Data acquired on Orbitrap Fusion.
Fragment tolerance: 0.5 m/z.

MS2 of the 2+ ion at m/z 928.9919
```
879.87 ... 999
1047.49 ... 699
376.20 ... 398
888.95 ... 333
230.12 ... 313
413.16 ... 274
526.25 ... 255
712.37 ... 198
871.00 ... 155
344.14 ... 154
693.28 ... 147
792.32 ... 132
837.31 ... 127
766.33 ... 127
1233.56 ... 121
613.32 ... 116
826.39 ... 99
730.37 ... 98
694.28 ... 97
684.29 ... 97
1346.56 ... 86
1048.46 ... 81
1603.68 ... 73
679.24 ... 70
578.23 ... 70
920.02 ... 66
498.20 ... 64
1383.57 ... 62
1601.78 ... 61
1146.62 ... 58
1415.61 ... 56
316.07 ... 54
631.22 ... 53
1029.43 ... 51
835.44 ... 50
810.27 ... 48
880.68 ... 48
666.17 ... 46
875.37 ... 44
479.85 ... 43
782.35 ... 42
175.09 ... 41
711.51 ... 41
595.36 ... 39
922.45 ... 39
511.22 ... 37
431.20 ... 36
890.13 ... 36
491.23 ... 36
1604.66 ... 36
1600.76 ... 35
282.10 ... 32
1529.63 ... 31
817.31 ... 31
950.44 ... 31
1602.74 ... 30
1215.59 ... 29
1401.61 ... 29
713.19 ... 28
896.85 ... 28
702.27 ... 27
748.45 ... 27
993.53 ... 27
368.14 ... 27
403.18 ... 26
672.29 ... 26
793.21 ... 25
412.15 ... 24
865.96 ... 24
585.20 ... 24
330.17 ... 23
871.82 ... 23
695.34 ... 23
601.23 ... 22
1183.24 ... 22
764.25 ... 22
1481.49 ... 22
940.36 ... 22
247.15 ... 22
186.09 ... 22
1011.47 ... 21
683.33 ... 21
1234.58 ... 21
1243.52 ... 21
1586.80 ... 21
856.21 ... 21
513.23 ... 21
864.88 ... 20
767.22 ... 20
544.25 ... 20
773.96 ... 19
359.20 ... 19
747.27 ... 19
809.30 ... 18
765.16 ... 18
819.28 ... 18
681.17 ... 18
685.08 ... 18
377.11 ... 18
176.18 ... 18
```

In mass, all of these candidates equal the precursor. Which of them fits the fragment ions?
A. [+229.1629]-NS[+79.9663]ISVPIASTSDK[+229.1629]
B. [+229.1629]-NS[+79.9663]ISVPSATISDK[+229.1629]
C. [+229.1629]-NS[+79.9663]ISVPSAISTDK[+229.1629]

It is A, [+229.1629]-NS[+79.9663]ISVPIASTSDK[+229.1629]. The b and y ion matches total 16 for A, 14 for B and 14 for C.

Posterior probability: 98%
Ions assigned: 376.20 = y(1), 491.23 = y(2), 578.23 = y(3), 679.24 = y(4), 766.33 = y(5), 837.31 = y(6), 950.44 = y(7), 1047.49 = y(8), 1146.62 = y(9), 1233.56 = y(10), 1346.56 = y(11), 344.14 = b(1), 511.22 = b(2), 810.27 = b(5), 1481.49 = b(12), 359.20 = y(1)-NH3, 1029.43 = y(8)-H2O, 1215.59 = y(10)-H2O, 1415.61 = y(12)-H3PO4, 413.16 = b(2)-H3PO4, 526.25 = b(3)-H3PO4, 613.32 = b(4)-H3PO4, 693.28 = b(4)-H2O, 712.37 = b(5)-H3PO4, 792.32 = b(5)-H2O, 809.30 = b(6)-H3PO4, 922.45 = b(7)-H3PO4, 993.53 = b(8)-H3PO4, 1383.57 = b(12)-H3PO4, 316.07 = a(1), 683.33 = a(4), 782.35 = a(5), 879.87 = precursor-H3PO4++, 920.02 = precursor-H2O++, 377.11 = y(1) isotope, 713.19 = b(5)-H3PO4 isotope, 767.22 = y(5) isotope, 1048.46 = y(8) isotope, 1234.58 = y(10) isotope